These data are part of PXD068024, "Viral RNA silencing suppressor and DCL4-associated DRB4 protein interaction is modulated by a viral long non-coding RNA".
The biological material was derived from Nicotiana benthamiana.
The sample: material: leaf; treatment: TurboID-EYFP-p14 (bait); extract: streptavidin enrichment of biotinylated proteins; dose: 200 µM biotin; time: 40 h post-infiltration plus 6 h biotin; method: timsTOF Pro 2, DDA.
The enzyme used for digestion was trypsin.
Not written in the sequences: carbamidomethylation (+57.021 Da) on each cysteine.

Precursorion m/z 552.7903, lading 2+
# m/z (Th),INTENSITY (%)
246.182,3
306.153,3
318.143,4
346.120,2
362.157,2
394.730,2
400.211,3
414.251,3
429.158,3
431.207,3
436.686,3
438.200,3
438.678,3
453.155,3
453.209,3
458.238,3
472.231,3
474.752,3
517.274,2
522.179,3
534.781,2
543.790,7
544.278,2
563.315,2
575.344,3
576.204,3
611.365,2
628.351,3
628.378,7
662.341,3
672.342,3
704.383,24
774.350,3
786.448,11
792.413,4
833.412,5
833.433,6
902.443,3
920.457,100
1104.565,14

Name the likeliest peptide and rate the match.
#1 AISEETEVVK	99%

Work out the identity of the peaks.
246.18 [y2] | 517.27 [y9^2] | 543.79 [prec-H2O^2] | 544.28 [prec-NH3^2] | 575.34 [y5] | 704.38 [y6] | 833.43 [y7] | 902.44 [y8-H2O] | 920.46 [y8]